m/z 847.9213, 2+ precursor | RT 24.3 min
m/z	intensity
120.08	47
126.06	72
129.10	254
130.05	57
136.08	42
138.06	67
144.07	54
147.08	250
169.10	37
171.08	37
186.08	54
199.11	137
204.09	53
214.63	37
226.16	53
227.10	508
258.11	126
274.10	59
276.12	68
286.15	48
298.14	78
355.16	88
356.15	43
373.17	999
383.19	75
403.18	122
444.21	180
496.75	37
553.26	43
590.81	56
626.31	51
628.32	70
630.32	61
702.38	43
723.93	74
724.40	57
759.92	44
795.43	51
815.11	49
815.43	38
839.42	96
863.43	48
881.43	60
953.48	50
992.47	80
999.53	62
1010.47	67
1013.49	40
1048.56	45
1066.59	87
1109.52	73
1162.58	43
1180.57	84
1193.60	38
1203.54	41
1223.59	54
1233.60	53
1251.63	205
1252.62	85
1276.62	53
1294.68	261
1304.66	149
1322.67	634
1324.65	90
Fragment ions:
- y1-NH3, 130.05
- y1, 147.08
- internal AP, 169.10
- a2, 199.11
- b2, 227.10
- y2-H2O, 258.11
- y2, 276.12
- internal APE, 298.14
- y3-H2O, 355.16
- y3-NH3, 356.15
- y3, 373.17
- y4, 444.21
- b9-H2O^2, 496.75
- b11^2, 590.81
- b12^2, 626.31
- p-NH3^2, 839.42
- b8-H2O, 863.43
- b8, 881.43
- b9-H2O, 992.47
- b9, 1010.47
- b10, 1109.52
- b11-H2O, 1162.58
- b11, 1180.57
- b12-H2O, 1233.60
- b12, 1251.63
- b12 isotope, 1252.62
- a13, 1294.68
- b13-H2O, 1304.66
- b13, 1322.67
Peptide: EPLQARADEVAAAPEQ (99%)
Mods: none; Backbone bonds with an ion: 9 of 15; Observed mass: 1693.828 Da

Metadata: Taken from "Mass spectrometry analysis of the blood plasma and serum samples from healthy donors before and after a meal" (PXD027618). Organism: Homo sapiens. Sample details: material: blood serum; clinical group: healthy; extract: endogenous peptides (below 10 kDa ultrafiltrate, C18 desalted). These are peptides measured without any protease digest. The mass spectrometer was Q Exactive HF.